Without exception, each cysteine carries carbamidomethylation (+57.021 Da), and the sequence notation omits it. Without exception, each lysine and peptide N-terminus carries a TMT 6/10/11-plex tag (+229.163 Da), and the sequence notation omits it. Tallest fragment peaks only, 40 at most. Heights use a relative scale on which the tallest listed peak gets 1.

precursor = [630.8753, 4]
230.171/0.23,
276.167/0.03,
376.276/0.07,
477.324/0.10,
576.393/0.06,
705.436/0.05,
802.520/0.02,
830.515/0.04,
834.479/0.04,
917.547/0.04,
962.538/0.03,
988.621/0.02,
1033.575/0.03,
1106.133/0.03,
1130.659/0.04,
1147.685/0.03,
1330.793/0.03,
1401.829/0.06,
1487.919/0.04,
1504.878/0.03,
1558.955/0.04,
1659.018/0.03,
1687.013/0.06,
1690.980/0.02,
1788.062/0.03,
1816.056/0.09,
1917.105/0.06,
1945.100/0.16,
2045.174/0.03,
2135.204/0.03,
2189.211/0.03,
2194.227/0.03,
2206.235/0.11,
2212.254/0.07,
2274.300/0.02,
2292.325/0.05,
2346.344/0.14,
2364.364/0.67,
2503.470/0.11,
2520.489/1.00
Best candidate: NKESVNKAQEEVTK (confidence 99%)
Mass error: -0.4 ppm
Observed mass: 2519.472 Da
Order taken from the database: N1-E3
Identified fragments: 230.171 whole tag; 376.276 y1; 477.324 y2; 576.393 y3; 705.436 y4; 802.520 a3; 830.515 b3; 834.479 y5; 917.547 b4; 962.538 y6; 1033.575 y7; 1130.659 b6; 1487.919 b7; 1504.878 y9; 1558.955 b8; 1659.018 a9; 1687.013 b9; 1690.980 y11; 1788.062 a10; 1816.056 b10; 1917.105 a11; 1945.100 b11; 2520.489 p

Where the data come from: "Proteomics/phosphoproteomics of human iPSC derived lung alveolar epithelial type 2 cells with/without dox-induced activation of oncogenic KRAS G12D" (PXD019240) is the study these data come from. Source species: Homo sapiens. Conditions of this sample: strain: iPSC line with NKX2-1 GFP and SFTPC tdTomato reporters; material: iPSC-derived alveolar epithelial type 2 cells; genotype: doxycycline-inducible KRAS G12D in AAVS1; extract: whole proteome; tmt mix: doxycycline vs vehicle. The digest was prepared with trypsin. The instrument in this experiment was Q Exactive HF-X. The peak lists were processed by MaxQuant, which moves fragments of known charge to their 1+ m/z.